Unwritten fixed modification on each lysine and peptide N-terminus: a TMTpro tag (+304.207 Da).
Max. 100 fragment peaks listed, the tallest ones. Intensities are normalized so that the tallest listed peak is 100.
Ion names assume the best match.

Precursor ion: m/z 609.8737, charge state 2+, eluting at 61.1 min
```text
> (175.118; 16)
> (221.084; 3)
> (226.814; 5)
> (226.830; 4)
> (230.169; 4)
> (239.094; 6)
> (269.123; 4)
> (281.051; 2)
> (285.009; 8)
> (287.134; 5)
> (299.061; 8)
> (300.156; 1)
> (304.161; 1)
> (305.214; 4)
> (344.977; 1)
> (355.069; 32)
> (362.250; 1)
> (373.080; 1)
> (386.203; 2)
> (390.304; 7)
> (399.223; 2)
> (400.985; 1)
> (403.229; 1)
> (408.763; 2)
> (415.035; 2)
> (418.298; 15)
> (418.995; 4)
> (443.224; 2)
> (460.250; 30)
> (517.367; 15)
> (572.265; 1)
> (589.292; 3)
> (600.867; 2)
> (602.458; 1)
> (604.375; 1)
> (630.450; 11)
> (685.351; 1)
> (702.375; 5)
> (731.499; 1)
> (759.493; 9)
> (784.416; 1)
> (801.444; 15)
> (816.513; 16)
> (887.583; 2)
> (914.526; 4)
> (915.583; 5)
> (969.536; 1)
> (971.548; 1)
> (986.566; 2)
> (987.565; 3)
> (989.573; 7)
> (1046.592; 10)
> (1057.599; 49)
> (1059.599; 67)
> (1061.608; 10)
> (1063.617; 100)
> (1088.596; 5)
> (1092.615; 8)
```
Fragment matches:
y1	175.12
y2	304.16
y3	403.23
y4	460.25
y5	589.29
y6	702.38
y7	801.44
b1	418.30
b2	517.37
b3	630.45
b4	759.49
b5	816.51
b6	915.58
y2-NH3	287.13
y3-NH3	386.20
y4-NH3	443.22
y5-NH3	572.27
y6-NH3	685.35
y7-NH3	784.42
a1	390.30
a3	602.46
a4	731.50
a6	887.58
precursor-H2O 2+	600.87
internal IEG	300.16
internal VIEG	399.22
cleaved tag	305.21
Plausible peptides:
- IVIEGVER, confident, 99%
Mods: only the fixed ones | Calculated mass: 1217.7304 Da | Matched intensity: 33%

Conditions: Enzyme used for proteolysis: trypsin. The instrument used was Orbitrap Fusion Lumos.